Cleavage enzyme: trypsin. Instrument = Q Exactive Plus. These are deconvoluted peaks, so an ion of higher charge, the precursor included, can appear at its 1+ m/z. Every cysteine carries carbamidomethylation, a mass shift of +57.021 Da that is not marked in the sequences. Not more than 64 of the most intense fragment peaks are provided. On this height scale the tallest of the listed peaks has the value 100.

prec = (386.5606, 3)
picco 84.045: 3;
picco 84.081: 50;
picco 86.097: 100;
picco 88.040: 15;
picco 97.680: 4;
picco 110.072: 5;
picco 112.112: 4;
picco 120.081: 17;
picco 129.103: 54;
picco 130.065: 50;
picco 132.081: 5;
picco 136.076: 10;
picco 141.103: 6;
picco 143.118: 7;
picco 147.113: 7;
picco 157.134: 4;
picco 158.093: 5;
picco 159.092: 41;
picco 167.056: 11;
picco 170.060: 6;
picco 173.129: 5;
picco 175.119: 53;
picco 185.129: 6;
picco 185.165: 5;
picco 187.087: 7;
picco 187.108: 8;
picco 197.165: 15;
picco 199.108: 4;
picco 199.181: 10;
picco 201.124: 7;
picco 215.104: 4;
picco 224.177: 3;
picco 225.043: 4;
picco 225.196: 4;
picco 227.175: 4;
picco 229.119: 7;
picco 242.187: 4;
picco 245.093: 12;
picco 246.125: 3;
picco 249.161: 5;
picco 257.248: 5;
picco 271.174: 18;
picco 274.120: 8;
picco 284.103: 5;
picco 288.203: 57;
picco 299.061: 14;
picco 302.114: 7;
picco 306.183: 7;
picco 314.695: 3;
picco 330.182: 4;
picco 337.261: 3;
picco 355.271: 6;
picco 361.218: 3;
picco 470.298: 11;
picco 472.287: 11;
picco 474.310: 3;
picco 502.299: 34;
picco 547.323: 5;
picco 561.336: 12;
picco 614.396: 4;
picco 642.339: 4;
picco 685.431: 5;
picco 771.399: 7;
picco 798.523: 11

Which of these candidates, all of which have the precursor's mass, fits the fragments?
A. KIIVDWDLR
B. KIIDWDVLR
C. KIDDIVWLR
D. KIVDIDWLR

Answer: B
b and y ions matched to peaks: 4 for A, 7 for B, 3 for C and 3 for D.

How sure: confident
Peak identities: Imm-K-NH3 84.08 | Imm-L/I 86.10 | Imm-D 88.04 | y1-NH3 158.09 | Imm-W 159.09 | y1 175.12 | internal DV-CO 187.11 | internal II-CO 199.18 | internal ID-CO 201.12 | internal DV 215.10 | b2-H2O 224.18 | internal II 227.18 | internal ID 229.12 | b2 242.19 | y2-NH3 271.17 | internal DW-CO 274.12 | y2 288.20 | internal DW 302.11 | b3-H2O 337.26 | b3 355.27 | b4 470.30 | y4 502.30 | b6 771.40